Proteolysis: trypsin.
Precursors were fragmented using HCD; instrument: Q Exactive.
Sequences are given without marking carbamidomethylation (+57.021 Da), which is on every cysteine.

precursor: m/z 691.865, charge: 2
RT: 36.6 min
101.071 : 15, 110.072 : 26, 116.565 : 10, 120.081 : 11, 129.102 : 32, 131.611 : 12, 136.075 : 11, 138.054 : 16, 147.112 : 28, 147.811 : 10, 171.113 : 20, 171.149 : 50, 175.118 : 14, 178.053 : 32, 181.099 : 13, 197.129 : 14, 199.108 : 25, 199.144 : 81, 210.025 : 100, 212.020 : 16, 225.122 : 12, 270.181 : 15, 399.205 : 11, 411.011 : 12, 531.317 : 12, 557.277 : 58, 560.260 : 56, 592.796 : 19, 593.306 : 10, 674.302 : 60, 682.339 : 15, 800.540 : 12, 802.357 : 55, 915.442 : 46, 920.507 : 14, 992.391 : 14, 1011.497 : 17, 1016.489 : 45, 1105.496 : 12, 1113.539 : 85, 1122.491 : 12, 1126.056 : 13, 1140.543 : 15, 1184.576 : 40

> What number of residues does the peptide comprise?
12 amino acid residues.

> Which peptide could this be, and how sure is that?
VVAPTLQNPQCR
Confidence: 0.99

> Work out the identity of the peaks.
immonium Q 101.071, internal VA 171.113, a2 171.149, y1 175.118, internal PT 199.108, b2 199.144, b3 270.181, y9²⁺ 557.277, y4 560.260, y10²⁺ 592.796, y5 674.302, y6 802.357, y7 915.442, b9 920.507, y8 1016.489, y9 1113.539, y10 1184.576